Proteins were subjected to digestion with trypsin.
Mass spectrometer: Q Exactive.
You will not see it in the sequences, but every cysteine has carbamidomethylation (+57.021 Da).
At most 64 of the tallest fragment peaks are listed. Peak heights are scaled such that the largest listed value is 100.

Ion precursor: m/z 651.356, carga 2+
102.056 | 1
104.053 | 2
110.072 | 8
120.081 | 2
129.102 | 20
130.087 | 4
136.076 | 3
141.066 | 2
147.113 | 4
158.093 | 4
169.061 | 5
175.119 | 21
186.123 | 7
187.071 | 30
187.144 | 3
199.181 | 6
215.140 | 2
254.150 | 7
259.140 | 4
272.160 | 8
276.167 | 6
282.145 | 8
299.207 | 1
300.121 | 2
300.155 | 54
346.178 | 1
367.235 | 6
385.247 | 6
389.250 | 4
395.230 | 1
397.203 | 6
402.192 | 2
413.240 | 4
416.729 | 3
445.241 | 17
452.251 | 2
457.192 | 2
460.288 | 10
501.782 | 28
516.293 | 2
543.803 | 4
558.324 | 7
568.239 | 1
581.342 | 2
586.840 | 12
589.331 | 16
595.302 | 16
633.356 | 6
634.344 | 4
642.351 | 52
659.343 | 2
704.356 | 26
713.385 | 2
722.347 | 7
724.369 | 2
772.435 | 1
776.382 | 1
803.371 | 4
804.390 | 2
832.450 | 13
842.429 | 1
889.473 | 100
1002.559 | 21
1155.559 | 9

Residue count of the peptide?
Length: 12 residues.

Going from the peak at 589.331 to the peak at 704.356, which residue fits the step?
With a residue mass of 115.027, aspartate (D) matches the gap of 115.025.

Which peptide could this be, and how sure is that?
EGLIGKDEAITR
Estimated confidence: confident, 99%

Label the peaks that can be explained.
102.056 (a1+), 158.093 (y1-NH3+), 169.061 (b2-H2O+), 175.119 (y1+), 186.123 (internal GK), 187.071 (b2+), 187.144 (internal IT-CO), 215.140 (internal IT), 259.140 (y2-NH3+), 272.160 (a3+), 276.167 (y2+), 282.145 (b3-H2O+), 299.207 (internal IGK), 300.155 (b3+), 385.247 (a4+), 389.250 (y3+), 395.230 (b4-H2O+), 413.240 (b4+), 416.729 (y7++), 445.241 (y8++), 452.251 (b5-H2O+), 460.288 (y4+), 501.782 (y9++), 558.324 (y10++), 586.840 (y11++), 589.331 (y5+), 642.351 (prec-H2O++), 704.356 (y6+), 713.385 (b7+), 832.450 (y7+), 842.429 (b8+), 889.473 (y8+), 1002.559 (y9+)

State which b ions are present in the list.
b2, b3, b4, b7 and b8.

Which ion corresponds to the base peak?
The identity of the m/z 889.473 peak is y8+: the last 8 residues (GKDEAITR), charge 1+.

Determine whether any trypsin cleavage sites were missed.
1, located after K6.

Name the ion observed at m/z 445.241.
m/z 445.241 = y8++; the last 8 residues (GKDEAITR), charge 2+.